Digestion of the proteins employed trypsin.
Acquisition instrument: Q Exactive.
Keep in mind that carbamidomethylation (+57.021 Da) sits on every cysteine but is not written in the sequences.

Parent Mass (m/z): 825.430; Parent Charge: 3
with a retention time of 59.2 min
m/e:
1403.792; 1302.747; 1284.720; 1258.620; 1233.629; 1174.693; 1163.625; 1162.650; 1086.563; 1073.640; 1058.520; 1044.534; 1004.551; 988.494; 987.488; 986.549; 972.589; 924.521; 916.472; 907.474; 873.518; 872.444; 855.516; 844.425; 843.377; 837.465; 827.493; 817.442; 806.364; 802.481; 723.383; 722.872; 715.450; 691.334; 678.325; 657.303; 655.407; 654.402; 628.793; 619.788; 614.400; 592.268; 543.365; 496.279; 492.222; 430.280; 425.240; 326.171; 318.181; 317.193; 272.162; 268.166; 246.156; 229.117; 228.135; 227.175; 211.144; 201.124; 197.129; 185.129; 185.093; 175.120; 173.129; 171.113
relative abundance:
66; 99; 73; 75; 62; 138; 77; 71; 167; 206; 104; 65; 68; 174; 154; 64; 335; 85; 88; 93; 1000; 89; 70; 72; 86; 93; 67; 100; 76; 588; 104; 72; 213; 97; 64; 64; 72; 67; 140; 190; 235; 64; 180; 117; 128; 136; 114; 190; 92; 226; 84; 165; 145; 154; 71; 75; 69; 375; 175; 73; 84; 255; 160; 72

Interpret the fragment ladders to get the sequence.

For precursor m/z 825.430 and charge 3+: neutral mass 2473.268 Da.

Beginning at water plus a proton (19.018), read the y ions from the C-terminus:
y1 175.120: +156.102 = R
y2 246.156: +71.036 = A
y3 317.193: +71.037 = A
y4 430.280: +113.087 = L/I
y5 543.365: +113.085 = L/I
y6 614.400: +71.035 = A
y7 715.450: +101.050 = T
y8 802.481: +87.031 = S
y9 873.518: +71.037 = A
y10 972.589: +99.071 = V
y11 1073.640: +101.051 = T
y12 1174.693: +101.053 = T
y(n) 1302.747: +128.054 = a gap that may be Q, or A + G (this step gives no order)
y(n) 1403.792: +101.045 = T
The gap from the last y ion to the whole peptide (MH+) is 1070.48, which corresponds to a stretch that the mass alone does not identify

b series | from N-terminus | start H+ (1.007):
b2 229.117: +228.110 = a gap that may be D + L/I, or E + V, or M + P (this step gives no order)
b3 326.171: +97.054 = P
b4 425.240: +99.069 = V
b5 496.279: +71.039 = A

b 496.279 plus y 1403.792 differs from the neutral mass plus two protons by 575.21 = a stretch that the mass alone does not identify

So far the sequence reads [228.110]PVA[575.21]T[128.054]TTVASTALLAAR, with masses in place of the unread parts. Each L may be isoleucine.

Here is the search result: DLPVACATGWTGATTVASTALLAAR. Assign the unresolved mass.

228.110 Da is DL, whose residues add up to 228.111.
575.21 Da is C[Carbamidomethyl]ATGW, whose residues add up to 575.216.
128.054 Da is GA, whose residues add up to 128.059.
The peptide's calculated mass is 2473.264 Da.

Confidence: 99%
Peak assignments:
171.113  internal-VA
175.120  y1
185.129  internal-AL
197.129  internal-PV
201.124  a2
211.144  internal-LP
227.175  internal-LL
229.117  b2
246.156  y2
268.166  internal-PVA
272.162  internal-TVA
317.193  y3
326.171  b3
425.240  b4
430.280  y4
496.279  b5
543.365  y5
614.400  y6
715.450  y7
802.481  y8
855.516  y9-H2O
873.518  y9
972.589  y10
1073.640  y11
1174.693  y12
1284.720  y14-H2O
1302.747  y14
1403.792  y15